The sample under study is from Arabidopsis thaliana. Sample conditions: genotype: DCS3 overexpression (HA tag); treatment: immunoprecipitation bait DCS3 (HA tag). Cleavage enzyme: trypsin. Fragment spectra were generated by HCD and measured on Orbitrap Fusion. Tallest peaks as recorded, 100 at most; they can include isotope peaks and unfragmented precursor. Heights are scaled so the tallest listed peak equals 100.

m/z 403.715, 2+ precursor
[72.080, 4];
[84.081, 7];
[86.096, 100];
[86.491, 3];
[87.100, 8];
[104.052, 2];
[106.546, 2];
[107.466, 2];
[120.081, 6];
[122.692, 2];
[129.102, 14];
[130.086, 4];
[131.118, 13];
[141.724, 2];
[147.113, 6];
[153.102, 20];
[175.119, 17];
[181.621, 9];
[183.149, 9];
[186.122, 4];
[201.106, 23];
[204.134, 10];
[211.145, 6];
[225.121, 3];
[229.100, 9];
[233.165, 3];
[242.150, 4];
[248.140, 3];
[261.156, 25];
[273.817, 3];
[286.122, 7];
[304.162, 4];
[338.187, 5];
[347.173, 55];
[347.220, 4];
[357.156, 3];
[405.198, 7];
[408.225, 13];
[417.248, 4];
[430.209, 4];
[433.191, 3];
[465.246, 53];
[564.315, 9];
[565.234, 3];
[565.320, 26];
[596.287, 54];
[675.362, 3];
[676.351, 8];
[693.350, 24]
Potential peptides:
1. LPMGFGGK | high
PTMs: none
Formula: C37H59N9O9S
Intensity explained: 68%
Bond coverage: 7 of 7
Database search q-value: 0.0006
Stretches of unproven order: none
Peak identities:
| m/z | ion |
|---|---|
| 86.10 | imm. L/I |
| 347.17 | y7 2+ |
| 596.29 | y6 |
| 465.25 | y5 |
| 261.16 | y3 |
| 201.11 | internal-PM-CO |
| 129.10 | y1-H2O |
| 408.23 | y4 |
| 204.13 | y2 |
| 183.15 | a2 |
| 229.10 | internal-PM |
| 87.10 | imm. L/I isotope |
| 84.08 | imm. K-NH3 |
| 286.12 | internal-PMG |
| 147.11 | y1 |
| 120.08 | imm. F |
| 211.15 | b2 |
| 130.09 | y1-NH3 |
| 186.12 | y2-H2O |
| 433.19 | internal-PMGF |
| 104.05 | imm. M |